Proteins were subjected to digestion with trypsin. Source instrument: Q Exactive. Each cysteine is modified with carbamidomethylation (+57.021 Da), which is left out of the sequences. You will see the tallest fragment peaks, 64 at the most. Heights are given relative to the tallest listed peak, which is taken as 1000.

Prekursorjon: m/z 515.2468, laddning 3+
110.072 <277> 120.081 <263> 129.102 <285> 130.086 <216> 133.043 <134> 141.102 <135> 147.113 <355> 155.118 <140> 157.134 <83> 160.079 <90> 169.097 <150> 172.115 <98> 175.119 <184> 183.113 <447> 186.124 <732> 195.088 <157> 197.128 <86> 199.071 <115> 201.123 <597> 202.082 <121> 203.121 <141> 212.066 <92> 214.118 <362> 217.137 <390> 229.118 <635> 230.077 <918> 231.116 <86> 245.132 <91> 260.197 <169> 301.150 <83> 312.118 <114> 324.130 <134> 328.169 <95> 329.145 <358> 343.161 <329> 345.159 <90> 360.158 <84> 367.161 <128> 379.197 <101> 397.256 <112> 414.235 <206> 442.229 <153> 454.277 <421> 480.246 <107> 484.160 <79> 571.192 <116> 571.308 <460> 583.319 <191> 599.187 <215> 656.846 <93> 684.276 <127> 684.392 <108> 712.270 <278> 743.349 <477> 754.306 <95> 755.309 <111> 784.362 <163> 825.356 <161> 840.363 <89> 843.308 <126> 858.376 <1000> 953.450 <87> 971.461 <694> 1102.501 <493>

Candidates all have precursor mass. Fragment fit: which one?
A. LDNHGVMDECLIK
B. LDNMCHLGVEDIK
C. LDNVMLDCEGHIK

C - LDNVMLDCEGHIK. The b and y ion matches total 4 for A, 4 for B and 12 for C.

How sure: confident
What each peak is: y7 (858.376) | internal DN (230.077) | internal NV-CO (186.124) | y8 (971.461) | b2 (229.118) | a2 (201.123) | y9 (1102.501) | y6 (743.349) | y4 (454.277) | internal ML-CO (217.137) | internal NV (214.118) | internal DNV (329.145) | y1 (147.113) | b3 (343.161) | y1-H2O (129.102) | immonium H (110.072) | y1-NH3 (130.086) | a4 (414.235) | y5 (583.319) | y2 (260.197) | b7-NH3 (784.362) | internal GH (195.088) | b4 (442.229) | internal VM-CO (203.121) | immonium C(cam) (133.043) | internal EGH (324.130) | internal DN-CO (202.082) | y3 (397.256) | internal ML (245.132) | internal NVM (345.159) | y7-H2O (840.363) | y8-H2O (953.450) | internal VM (231.116) | internal MLD (360.158) | internal CEGH (484.160)